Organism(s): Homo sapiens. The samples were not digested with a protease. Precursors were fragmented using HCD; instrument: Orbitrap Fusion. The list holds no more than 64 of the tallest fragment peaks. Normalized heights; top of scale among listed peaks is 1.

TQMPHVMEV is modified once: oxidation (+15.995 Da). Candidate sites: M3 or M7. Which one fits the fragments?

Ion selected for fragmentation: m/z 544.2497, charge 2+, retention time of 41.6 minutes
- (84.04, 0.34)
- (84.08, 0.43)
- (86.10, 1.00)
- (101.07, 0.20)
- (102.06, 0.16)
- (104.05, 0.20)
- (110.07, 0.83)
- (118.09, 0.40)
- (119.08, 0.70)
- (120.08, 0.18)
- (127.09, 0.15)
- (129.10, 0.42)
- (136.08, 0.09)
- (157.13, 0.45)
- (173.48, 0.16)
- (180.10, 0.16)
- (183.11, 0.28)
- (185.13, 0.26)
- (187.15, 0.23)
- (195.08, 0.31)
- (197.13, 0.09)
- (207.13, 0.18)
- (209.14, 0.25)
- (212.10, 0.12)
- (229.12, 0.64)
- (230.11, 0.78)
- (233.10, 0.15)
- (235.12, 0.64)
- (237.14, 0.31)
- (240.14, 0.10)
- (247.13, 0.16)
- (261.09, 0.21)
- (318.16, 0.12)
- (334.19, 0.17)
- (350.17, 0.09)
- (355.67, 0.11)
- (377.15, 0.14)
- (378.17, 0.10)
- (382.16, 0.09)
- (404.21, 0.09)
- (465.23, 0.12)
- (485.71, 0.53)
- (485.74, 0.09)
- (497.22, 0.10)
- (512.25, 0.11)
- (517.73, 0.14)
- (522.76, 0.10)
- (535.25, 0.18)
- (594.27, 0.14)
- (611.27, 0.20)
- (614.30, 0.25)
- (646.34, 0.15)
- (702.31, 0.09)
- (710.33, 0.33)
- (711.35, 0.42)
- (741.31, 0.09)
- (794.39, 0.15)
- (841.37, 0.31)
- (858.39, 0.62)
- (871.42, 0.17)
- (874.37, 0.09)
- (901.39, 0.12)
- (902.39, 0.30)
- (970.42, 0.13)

The site is M3: TQM[Oxidation]PHVMEV. M3, not M7, is consistent with y5 at 614.30, b6 at 710.33 and y6 at 711.35.

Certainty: confident
Fragment annotation:
84.04	imm(E-H2O)
101.07	imm(Q)
102.06	imm(E)
104.05	imm(M)
110.07	imm(H)
118.09	y1
212.10	b2-H2O
229.12	y2-H2O
230.11	b2
247.13	y2
334.19	PHV internal
355.67	b6 2+
377.15	b3
378.17	y3
382.16	M[Oxidation]PH internal
465.23	PHVM internal
485.71	b8 2+
497.22	HVME internal
512.25	parent-CH4SO 2+
535.25	parent-H2O 2+
594.27	PHVME internal
611.27	b5
614.30	y5
646.34	b6-CH4SO
710.33	b6
711.35	y6
794.39	y7-CH4SO
841.37	b7
858.39	y7
970.42	b8